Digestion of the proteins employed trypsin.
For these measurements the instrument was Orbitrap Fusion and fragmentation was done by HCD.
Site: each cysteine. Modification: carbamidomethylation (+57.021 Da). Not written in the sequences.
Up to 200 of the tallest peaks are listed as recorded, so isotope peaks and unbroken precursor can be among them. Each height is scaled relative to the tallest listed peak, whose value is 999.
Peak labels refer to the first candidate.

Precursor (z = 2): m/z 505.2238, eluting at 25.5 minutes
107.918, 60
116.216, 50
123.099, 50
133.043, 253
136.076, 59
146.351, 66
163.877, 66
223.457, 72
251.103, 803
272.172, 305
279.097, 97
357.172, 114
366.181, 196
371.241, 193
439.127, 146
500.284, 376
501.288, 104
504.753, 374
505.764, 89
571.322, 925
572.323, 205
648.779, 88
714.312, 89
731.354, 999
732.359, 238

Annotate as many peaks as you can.
| m/z | ion |
|---|---|
| 272.17 | y2 +PR |
| 371.24 | y3 +V |
| 500.28 | y4 +Q(+0.98) |
| 571.32 | y5 +A |
| 731.35 | y6 +C |
| 366.18 | y6 2+ |
| 279.10 | b2 +DY |
| 439.13 | b3 +C |
| 251.10 | a2 |
| 133.04 | immonium C(cam) |
| 136.08 | immonium Y |
| 501.29 | y4 isotope |
| 572.32 | y5 isotope |
| 732.36 | y6 isotope |

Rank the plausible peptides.
DYCAQ(+0.98)VPR [99%]